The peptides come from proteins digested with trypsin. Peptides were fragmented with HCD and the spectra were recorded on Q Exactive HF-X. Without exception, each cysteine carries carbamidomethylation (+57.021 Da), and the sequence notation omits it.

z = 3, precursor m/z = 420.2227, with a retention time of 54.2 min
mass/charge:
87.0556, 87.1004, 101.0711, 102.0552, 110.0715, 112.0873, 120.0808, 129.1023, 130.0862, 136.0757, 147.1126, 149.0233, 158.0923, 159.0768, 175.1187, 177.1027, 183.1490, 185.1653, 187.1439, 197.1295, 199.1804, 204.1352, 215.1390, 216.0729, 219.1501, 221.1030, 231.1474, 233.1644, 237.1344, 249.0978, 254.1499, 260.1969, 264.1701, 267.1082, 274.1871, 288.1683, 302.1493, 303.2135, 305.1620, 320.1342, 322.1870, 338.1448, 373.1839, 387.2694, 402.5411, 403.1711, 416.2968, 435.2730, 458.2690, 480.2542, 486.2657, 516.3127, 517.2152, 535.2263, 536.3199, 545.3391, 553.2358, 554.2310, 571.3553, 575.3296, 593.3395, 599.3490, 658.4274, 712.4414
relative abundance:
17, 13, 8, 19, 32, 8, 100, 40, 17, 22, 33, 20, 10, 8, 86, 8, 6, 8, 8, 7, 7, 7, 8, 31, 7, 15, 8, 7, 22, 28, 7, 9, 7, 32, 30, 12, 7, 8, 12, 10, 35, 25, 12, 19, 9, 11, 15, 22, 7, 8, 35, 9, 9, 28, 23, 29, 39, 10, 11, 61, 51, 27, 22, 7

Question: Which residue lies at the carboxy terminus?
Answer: Arginine, written R.

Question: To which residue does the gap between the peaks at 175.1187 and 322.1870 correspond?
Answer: The observed gap, 147.0683, agrees with the residue mass of phenylalanine (F), 147.0684.

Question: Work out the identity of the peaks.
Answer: [(87.0556, "immonium N"), (102.0552, "a1"), (110.0715, "immonium H"), (112.0873, "immonium R-NH3"), (120.0808, "immonium F"), (158.0923, "y1-NH3"), (159.0768, "internal GT"), (175.1187, "y1"), (187.1439, "internal TL-CO"), (197.1295, "internal TL-H2O"), (215.1390, "internal TL"), (249.0978, "b2-H2O"), (267.1082, "b2"), (288.1683, "y5-H2O^2"), (305.1620, "y2-NH3"), (320.1342, "b3-H2O"), (322.1870, "y2"), (338.1448, "b3"), (435.2730, "y3"), (535.2263, "b5-H2O"), (536.3199, "y4"), (553.2358, "b5"), (575.3296, "y5-H2O"), (593.3395, "y5")]

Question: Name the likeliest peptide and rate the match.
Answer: EHATNIGTLFR
P(correct): 99%

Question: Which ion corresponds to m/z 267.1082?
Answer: The ion b2 gives the peak at m/z 267.1082; it corresponds to the first 2 residues (EH), charge 1+.

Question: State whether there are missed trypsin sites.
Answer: Missed cleavages: none.

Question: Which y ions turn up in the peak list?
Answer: y1, y2, y3, y4 and y5.